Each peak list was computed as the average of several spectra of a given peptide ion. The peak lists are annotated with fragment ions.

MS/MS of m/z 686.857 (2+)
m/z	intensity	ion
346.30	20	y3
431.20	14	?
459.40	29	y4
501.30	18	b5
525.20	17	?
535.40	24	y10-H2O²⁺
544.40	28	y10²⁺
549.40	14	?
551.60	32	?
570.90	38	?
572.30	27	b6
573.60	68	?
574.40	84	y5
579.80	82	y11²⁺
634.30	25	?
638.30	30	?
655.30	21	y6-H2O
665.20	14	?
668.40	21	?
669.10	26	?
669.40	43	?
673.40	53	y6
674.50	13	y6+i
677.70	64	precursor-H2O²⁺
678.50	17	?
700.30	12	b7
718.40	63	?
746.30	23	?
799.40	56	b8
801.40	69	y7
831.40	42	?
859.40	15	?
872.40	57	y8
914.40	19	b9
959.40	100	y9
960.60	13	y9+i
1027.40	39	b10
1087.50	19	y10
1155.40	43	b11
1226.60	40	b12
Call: DVAQSAQVDLQAK
Confidence: almost certain, 99%
PTMs: none | Theoretical neutral mass: 1371.6994 Da | Matched intensity: 65% | Taxon: Schizosaccharomyces pombe | Stretches of unproven order: D1-V2

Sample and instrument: The sample is from Schizosaccharomyces pombe. Ions fragmented via CID. Fragment masses are of low resolution, good to about 0.5 m/z.